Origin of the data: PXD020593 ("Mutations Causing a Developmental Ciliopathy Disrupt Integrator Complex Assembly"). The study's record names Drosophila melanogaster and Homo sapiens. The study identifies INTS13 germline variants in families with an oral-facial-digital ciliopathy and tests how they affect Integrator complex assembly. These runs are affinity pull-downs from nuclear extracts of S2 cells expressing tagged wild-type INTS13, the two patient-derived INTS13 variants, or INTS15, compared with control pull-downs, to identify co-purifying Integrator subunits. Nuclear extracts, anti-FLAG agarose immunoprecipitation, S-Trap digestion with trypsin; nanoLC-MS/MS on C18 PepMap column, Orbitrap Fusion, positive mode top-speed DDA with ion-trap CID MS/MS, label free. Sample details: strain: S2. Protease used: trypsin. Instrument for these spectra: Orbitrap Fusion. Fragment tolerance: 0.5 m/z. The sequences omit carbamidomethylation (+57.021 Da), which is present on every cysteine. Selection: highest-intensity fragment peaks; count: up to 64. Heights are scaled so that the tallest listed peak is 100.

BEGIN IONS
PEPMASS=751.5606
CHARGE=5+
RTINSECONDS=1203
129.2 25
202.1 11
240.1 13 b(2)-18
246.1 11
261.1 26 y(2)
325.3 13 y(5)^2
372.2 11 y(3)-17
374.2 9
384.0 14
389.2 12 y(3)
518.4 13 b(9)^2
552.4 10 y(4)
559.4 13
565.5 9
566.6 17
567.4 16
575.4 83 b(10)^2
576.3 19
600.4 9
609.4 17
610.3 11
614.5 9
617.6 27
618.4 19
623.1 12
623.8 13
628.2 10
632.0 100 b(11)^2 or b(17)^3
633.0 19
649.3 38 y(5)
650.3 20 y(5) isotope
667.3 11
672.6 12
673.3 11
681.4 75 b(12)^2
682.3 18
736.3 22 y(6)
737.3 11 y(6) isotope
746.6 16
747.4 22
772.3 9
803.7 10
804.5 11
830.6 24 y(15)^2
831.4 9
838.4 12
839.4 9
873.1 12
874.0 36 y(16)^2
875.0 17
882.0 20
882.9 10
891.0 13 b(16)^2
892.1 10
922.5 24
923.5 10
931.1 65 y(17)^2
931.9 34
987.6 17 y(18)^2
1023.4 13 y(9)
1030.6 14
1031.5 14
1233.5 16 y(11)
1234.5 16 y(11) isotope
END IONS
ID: KEPSHNNNNNIVMNSSINSGMTHPISSLSPYQNK
Assignment confidence: 0.99
Next best: none found
Calculated mass: 3752.7635 Da; Precursor error: +0.8 ppm; Backbone bonds with an ion: 14 of 33; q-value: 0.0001; Species: Drosophila melanogaster; Measured neutral mass: 3752.767 Da